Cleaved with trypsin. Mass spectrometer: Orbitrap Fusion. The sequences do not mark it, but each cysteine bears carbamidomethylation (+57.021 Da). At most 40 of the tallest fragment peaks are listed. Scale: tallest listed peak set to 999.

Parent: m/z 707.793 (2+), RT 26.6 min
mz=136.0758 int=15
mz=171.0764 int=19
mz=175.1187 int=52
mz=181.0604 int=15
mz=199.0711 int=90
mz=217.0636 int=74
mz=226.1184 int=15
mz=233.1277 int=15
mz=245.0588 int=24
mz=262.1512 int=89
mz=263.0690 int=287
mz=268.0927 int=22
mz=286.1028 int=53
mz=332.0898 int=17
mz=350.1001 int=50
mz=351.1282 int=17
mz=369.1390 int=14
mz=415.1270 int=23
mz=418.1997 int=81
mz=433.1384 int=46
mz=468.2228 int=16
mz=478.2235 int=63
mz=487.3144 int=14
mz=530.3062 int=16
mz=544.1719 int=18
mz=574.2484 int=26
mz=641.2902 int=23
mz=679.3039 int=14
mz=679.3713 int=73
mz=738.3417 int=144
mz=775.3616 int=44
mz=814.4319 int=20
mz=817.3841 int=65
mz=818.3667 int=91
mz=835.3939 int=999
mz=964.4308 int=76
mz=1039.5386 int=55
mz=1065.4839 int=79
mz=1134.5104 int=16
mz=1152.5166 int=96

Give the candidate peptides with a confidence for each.
M(+15.99)DSTEPPYSESR
Probability: 0.99
Other candidates: none

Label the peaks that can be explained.
mz,ion
175.1187,y1
262.1512,y2
478.2235,y4
641.2902,y5
738.3417,y6
835.3939,y7
418.1997,y7 2+
964.4308,y8
1065.4839,y9
1152.5166,y10
263.0690,b2
350.1001,b3
817.3841,y7-H2O
818.3667,y7-NH3
1134.5104,y10-H2O
199.0711,b2-CH4SO
245.0588,b2-H2O
286.1028,b3-CH4SO
332.0898,b3-H2O
433.1384,b4-H2O
574.2484,PPYSE internal
136.0758,immonium Y

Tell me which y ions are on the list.
y1, y2, y4, y5, y6, y7, y8, y9 and y10.

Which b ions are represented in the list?
b2 and b3.

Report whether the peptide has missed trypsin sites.
No missed sites.

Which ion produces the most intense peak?
The identity of the m/z 835.3939 peak is y7: the last 7 residues (PPYSESR), charge 1+.